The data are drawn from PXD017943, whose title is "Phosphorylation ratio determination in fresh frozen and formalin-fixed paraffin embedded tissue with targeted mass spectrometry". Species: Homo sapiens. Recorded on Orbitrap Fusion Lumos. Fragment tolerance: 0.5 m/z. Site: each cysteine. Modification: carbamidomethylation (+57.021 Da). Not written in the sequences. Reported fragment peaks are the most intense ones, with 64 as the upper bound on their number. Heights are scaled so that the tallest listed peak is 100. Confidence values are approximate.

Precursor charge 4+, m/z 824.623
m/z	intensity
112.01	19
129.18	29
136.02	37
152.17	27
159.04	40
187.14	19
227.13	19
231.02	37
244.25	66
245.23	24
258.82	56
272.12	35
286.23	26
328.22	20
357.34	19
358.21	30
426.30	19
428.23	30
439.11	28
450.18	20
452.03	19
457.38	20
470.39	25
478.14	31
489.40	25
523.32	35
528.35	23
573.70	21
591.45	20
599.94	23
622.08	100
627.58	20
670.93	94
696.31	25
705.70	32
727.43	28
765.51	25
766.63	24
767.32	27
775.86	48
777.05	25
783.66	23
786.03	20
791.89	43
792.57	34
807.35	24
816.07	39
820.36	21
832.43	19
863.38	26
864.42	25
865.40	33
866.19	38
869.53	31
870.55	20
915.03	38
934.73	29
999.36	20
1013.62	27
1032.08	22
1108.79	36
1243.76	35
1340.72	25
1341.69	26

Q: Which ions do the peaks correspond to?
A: 244.25 y2 +PK, 187.14 y3^2+ +E, 470.39 y4 +P, 863.38 y7 +PES(+79.97), 1243.76 y11, 1340.72 y12 +P, 670.93 y12^2+, 727.43 y13^2+ +I, 934.73 y16^2+ +EVW, 999.36 y17^2+ +E, 358.21 b3 +EEV, 457.38 b4 +V, 1013.62 b9, 599.94 b11^2+ +NA, 129.18 y1-H2O, 227.13 y2-NH3, 765.51 y7-H3PO4, 452.03 y8-H3PO4^2+, 696.31 b6-H2O, 231.02 a2, 159.04 imm(W), 1341.69 y12 isotope

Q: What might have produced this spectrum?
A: EEVVEQGELNATEEVWIPGEGHPES(+79.97)PEPK 99%

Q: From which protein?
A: Nestin (NES, P48681), residues 992 to 1020.

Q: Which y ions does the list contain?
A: y2, y3, y4, y7, y11, y12, y13, y16 and y17.

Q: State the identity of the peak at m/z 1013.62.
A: m/z 1013.62 represents b9, namely the first 9 residues (EEVVEQGEL), charge 1+.

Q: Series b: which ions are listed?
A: b3, b4, b9 and b11.